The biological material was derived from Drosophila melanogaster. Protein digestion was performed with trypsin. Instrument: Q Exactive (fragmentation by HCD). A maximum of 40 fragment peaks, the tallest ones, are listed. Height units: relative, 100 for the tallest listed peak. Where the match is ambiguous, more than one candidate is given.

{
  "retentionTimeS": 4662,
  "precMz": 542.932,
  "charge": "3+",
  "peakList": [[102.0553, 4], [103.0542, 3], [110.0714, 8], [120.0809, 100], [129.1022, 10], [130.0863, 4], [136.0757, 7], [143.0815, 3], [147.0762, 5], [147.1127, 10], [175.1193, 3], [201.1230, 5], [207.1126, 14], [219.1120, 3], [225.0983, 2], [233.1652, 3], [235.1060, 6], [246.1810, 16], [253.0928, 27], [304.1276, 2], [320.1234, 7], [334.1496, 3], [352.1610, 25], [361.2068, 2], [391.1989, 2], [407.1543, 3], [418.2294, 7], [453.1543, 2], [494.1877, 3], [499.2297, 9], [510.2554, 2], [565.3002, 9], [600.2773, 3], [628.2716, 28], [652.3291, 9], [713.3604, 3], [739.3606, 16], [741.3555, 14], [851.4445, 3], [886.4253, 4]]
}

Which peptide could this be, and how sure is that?
DHVFEIFSSFGDVK (confident)

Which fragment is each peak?
102.06 E immonium; 110.07 H immonium; 120.08 F immonium; 129.10 y1-H2O; 130.09 y1-NH3; 147.11 y1; 207.11 FS-CO internal; 225.10 a2; 235.11 FS internal; 246.18 y2; 253.09 b2; 320.12 FGD internal; 334.15 b3-H2O; 352.16 b3; 361.21 y3; 407.15 SFGD internal; 418.23 y4; 499.23 b4; 565.30 y5; 600.28 a5; 628.27 b5; 652.33 y6; 713.36 a6; 739.36 y7; 741.36 b6; 886.43 y8

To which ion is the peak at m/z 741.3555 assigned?
m/z: 741.3555 | Ion: b6 | Description: the first 6 residues (DHVFEI), charge 1+

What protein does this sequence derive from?
LD23870p (RnpS1, Q9VHC0), residues 233 to 246.

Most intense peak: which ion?
m/z 120.0809 is identified as F immonium, representing the immonium ion of phenylalanine.